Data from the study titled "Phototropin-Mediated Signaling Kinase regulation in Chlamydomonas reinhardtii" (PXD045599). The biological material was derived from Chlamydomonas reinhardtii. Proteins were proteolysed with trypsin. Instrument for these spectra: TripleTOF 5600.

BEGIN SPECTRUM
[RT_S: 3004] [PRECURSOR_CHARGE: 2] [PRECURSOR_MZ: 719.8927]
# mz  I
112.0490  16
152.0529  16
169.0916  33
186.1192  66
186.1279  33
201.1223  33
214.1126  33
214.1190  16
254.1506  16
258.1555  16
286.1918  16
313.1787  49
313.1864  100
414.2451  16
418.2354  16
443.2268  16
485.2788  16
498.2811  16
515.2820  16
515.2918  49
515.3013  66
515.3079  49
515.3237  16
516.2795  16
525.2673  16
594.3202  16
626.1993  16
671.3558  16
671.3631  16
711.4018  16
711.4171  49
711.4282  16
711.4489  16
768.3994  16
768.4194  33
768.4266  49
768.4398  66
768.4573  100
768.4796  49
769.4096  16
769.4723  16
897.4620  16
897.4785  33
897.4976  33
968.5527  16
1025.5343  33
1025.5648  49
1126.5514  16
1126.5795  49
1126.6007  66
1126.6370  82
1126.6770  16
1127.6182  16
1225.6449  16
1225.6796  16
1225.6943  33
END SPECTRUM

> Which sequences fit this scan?
NVVTGAEGPVPATAR (0.99)

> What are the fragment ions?
214.12: b2, 254.15: internal-GPV, 313.19: b3, 418.24: y4, 515.29: y5, 525.27: b6-NH3, 711.42: y7, 768.44: y8, 897.48: y9, 1025.53: y11, 1126.58: y12, 1225.64: y13

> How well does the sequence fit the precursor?
The m/z calculates to 719.8861, so the error is +9.2 ppm.

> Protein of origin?
Aconitate hydratase, mitochondrial (CHLRE_01g042750v5, A0A2K3E7I5), residues 678 to 692.